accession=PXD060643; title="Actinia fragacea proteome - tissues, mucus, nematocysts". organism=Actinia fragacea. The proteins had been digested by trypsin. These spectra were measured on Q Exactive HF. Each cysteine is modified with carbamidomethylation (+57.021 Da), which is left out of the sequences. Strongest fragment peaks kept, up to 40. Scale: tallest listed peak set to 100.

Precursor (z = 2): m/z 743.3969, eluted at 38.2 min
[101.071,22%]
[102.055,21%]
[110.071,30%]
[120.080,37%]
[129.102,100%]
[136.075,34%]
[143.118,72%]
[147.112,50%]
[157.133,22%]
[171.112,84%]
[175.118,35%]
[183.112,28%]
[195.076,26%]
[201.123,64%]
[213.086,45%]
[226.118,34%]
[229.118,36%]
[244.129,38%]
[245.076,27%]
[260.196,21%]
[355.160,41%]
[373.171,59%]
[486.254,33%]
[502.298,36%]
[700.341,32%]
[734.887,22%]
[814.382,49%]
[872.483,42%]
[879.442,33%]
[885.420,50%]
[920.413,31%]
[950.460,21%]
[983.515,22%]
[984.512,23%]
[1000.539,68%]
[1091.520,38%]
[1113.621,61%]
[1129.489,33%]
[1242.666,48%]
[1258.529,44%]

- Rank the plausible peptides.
  DKEIQELQNQLK
Estimated confidence: 0.99

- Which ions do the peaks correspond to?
  129.102 → y1-H2O
1000.539 → y8
1113.621 → y9
373.171 → b3
147.112 → y1
1242.666 → y10
872.483 → y7
355.160 → b3-H2O
244.129 → b2
502.298 → y4
226.118 → b2-H2O
486.254 → b4
984.512 → y8-NH3 M+1
983.515 → y8-NH3
734.887 → prec-NH3++
101.071 → Q immonium
260.196 → y2
102.055 → E immonium

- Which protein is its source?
  Ribosome-binding protein 1-like (LOC116301044, A0A6P8IH09, Actinia tenebrosa), residues 541 to 552.

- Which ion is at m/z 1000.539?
  The ion y8 gives the peak at m/z 1000.539; it corresponds to the last 8 residues (QELQNQLK), charge 1+.

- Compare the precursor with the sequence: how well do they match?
  Calculated m/z: 743.3990; error: -2.8 ppm.

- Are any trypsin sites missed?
  The missed-cleavage count is 1, with no cut after K2.